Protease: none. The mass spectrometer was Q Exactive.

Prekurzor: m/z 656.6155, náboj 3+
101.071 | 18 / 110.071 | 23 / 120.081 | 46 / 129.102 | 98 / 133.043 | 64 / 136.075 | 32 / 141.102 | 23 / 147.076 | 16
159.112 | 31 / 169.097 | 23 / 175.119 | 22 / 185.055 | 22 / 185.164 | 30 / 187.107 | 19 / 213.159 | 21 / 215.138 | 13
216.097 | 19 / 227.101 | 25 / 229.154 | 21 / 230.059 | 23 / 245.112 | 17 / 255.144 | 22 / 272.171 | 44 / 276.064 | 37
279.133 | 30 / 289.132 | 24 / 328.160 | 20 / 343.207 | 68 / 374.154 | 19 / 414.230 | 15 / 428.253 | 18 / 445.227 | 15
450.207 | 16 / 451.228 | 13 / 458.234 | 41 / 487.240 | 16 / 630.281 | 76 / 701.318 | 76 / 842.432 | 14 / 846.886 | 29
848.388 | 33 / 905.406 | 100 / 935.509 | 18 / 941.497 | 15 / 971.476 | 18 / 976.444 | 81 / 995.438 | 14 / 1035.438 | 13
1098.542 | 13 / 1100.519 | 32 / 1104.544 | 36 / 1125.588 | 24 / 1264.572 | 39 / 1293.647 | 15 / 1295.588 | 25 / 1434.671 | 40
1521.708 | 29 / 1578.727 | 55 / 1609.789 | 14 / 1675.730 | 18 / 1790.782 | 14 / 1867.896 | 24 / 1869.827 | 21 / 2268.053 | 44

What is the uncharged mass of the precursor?
With 1.00728 as the proton mass, (m/z − 1.00728) × 3 = 1966.825 Da.

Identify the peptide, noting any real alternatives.
C[+57.0215]DNGSGLC[+57.0215]KAGFAGDDAPR (0.99)

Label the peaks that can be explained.
905.406 -> y9, 976.444 -> y10, 701.318 -> y7, 630.281 -> y6, 343.207 -> y3, 133.043 -> a1, 1578.727 -> y16, 120.081 -> immonium F, 272.171 -> y2, 458.234 -> y4, 1434.671 -> y14, 1264.572 -> y12, 276.064 -> b2, 1104.544 -> y11, 848.388 -> y8, 1521.708 -> y15, 846.886 -> y17++, 289.132 -> int C[+57.0215]K, 169.097 -> int AP, 141.102 -> int AP-CO, 175.119 -> y1, 255.144 -> y2-NH3, 1675.730 -> y17-NH3, 1790.782 -> y18-NH3

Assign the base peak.
At m/z 905.406 the ion is y9, which denotes the last 9 residues (GFAGDDAPR), charge 1+.